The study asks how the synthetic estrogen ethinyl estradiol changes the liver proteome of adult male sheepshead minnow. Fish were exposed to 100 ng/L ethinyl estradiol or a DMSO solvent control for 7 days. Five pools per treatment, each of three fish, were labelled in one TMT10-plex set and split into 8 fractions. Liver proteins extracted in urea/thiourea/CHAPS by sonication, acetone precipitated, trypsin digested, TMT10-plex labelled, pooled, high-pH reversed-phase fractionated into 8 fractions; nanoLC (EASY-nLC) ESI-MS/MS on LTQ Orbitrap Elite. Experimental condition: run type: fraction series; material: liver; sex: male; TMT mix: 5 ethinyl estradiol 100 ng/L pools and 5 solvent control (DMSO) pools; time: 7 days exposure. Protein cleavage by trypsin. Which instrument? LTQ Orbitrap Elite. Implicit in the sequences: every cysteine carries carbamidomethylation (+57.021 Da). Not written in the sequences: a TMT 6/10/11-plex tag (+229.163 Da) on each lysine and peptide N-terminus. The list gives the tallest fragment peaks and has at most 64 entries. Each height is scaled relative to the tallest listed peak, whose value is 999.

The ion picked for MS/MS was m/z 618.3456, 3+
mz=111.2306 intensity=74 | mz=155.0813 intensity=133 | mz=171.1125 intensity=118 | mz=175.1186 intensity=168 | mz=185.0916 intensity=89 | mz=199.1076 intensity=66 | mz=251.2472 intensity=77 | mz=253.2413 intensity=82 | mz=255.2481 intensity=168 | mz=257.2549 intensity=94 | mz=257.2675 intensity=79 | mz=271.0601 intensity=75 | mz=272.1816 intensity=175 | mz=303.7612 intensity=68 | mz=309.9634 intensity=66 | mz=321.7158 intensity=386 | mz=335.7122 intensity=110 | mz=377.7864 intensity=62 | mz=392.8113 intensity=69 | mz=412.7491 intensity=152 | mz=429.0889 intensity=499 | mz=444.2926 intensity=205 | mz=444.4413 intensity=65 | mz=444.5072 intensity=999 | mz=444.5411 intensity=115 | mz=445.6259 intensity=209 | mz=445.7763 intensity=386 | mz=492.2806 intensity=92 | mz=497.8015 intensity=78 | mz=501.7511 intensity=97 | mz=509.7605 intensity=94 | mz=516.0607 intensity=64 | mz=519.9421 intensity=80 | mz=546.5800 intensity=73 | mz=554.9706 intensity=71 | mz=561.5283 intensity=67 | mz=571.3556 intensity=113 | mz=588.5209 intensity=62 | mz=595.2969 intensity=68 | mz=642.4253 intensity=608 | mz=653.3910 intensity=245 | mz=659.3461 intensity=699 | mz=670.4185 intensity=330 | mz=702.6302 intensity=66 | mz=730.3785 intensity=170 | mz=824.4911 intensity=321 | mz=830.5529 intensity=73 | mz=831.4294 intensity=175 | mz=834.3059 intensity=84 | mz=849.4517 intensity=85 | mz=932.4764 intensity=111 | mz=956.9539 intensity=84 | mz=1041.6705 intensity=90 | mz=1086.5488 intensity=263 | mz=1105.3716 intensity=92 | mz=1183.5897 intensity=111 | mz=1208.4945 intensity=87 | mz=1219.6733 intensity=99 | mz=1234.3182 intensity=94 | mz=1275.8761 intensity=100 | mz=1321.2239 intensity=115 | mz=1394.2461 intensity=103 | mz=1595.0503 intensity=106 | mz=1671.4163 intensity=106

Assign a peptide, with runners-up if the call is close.
RGGAVPGPTTAPSTAQR [confident, 99%]

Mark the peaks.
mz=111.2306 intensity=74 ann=none | mz=155.0813 intensity=133 ann=none | mz=171.1125 intensity=118 ann=none | mz=175.1186 intensity=168 ann=y1 | mz=185.0916 intensity=89 ann=none | mz=199.1076 intensity=66 ann=none | mz=251.2472 intensity=77 ann=none | mz=253.2413 intensity=82 ann=none | mz=255.2481 intensity=168 ann=none | mz=257.2549 intensity=94 ann=none | mz=257.2675 intensity=79 ann=none | mz=271.0601 intensity=75 ann=none | mz=272.1816 intensity=175 ann=none | mz=303.7612 intensity=68 ann=none | mz=309.9634 intensity=66 ann=none | mz=321.7158 intensity=386 ann=none | mz=335.7122 intensity=110 ann=b5++ | mz=377.7864 intensity=62 ann=none | mz=392.8113 intensity=69 ann=none | mz=412.7491 intensity=152 ann=b7++ | mz=429.0889 intensity=499 ann=none | mz=444.2926 intensity=205 ann=none | mz=444.4413 intensity=65 ann=none | mz=444.5072 intensity=999 ann=none | mz=444.5411 intensity=115 ann=none | mz=445.6259 intensity=209 ann=none | mz=445.7763 intensity=386 ann=none | mz=492.2806 intensity=92 ann=none | mz=497.8015 intensity=78 ann=none | mz=501.7511 intensity=97 ann=none | mz=509.7605 intensity=94 ann=none | mz=516.0607 intensity=64 ann=none | mz=519.9421 intensity=80 ann=none | mz=546.5800 intensity=73 ann=none | mz=554.9706 intensity=71 ann=none | mz=561.5283 intensity=67 ann=none | mz=571.3556 intensity=113 ann=none | mz=588.5209 intensity=62 ann=none | mz=595.2969 intensity=68 ann=none | mz=642.4253 intensity=608 ann=a5 | mz=653.3910 intensity=245 ann=b5-NH3 | mz=659.3461 intensity=699 ann=y6 | mz=670.4185 intensity=330 ann=b5 | mz=702.6302 intensity=66 ann=none | mz=730.3785 intensity=170 ann=y7 | mz=824.4911 intensity=321 ann=b7 | mz=830.5529 intensity=73 ann=none | mz=831.4294 intensity=175 ann=y8 | mz=834.3059 intensity=84 ann=none | mz=849.4517 intensity=85 ann=none | mz=932.4764 intensity=111 ann=y9 | mz=956.9539 intensity=84 ann=none | mz=1041.6705 intensity=90 ann=none | mz=1086.5488 intensity=263 ann=y11 | mz=1105.3716 intensity=92 ann=none | mz=1183.5897 intensity=111 ann=none | mz=1208.4945 intensity=87 ann=none | mz=1219.6733 intensity=99 ann=none | mz=1234.3182 intensity=94 ann=none | mz=1275.8761 intensity=100 ann=none | mz=1321.2239 intensity=115 ann=none | mz=1394.2461 intensity=103 ann=none | mz=1595.0503 intensity=106 ann=none | mz=1671.4163 intensity=106 ann=none

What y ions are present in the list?
y1, y6, y7, y8, y9 and y11.

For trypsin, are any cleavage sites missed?
missed=1; after R1.